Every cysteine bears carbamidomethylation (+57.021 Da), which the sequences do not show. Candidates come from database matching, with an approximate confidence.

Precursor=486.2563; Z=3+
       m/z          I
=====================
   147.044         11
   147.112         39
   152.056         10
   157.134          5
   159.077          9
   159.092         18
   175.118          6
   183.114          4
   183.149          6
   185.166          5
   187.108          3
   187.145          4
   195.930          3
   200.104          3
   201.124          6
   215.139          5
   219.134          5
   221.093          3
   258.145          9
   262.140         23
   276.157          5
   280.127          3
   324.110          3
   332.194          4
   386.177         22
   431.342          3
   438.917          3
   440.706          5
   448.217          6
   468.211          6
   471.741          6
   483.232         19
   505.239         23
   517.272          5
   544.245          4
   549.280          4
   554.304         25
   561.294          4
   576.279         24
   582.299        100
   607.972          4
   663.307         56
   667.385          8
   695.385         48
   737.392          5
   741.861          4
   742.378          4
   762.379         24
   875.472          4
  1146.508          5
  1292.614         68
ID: NRDPVIVSAGWDK
Match confidence: confident
Mods: none
Calculated monoisotopic mass: 1455.7470 Da
Cleavages seen: 10 of 12
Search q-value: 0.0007
Precursor neutral mass: 1455.747 Da
Annotated peaks: 147.11 y1; 262.14 y2; 448.22 y3; 505.24 y4; 576.28 y5; 663.31 y6; 762.38 y7; 875.47 y8; 386.18 b3; 483.23 b4; 582.30 b5; 695.39 b6; 280.13 y5-NH3 2+; 554.30 a5; 667.39 a6; 159.08 SA internal; 187.11 VS internal; 258.15 VSA internal; 159.09 imm W

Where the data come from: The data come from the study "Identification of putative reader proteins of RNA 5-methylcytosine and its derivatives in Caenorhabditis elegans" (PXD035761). Species sampled: Caenorhabditis elegans. Whole-worm lysate pulldown with biotinylated modified RNA baits; TCEP reduction, iodoacetamide alkylation, Lys-C/trypsin digestion, C18 desalting; nano RP-LC (50 cm EASY-Spray C18, 4 h gradient) on Q Exactive, DDA top-15 HCD; MaxQuant, iBAQ. The sample: material: whole worm lysate, RNA bait pulldown; time: gravid adult; medium: NGM plates with E. coli HB101. The enzyme used for digestion was trypsin. The mass spectrometer used for acquisition was Q Exactive. Processing: isotope clusters collapsed and converted to charge 1; other peaks left as measured.